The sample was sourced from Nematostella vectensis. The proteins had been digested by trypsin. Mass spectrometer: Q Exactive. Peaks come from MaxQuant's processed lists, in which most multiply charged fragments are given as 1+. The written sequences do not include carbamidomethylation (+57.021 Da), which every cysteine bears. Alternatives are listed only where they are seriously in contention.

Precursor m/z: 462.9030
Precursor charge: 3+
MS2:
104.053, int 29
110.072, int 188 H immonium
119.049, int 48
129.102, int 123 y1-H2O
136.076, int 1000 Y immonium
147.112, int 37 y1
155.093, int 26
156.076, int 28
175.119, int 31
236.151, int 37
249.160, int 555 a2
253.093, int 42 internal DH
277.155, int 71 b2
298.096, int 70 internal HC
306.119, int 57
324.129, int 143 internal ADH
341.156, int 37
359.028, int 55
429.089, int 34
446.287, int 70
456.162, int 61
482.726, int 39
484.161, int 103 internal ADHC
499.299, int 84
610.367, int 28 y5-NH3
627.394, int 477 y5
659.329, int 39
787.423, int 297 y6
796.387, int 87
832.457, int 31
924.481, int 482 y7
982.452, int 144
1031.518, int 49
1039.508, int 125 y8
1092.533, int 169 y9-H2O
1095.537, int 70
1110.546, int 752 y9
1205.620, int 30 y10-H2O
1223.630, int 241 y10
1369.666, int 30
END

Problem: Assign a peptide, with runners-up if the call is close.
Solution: YIADHCPNLRK (confidence 99%)

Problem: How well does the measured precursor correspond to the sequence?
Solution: Calculated m/z: 462.9031; error: -0.2 ppm.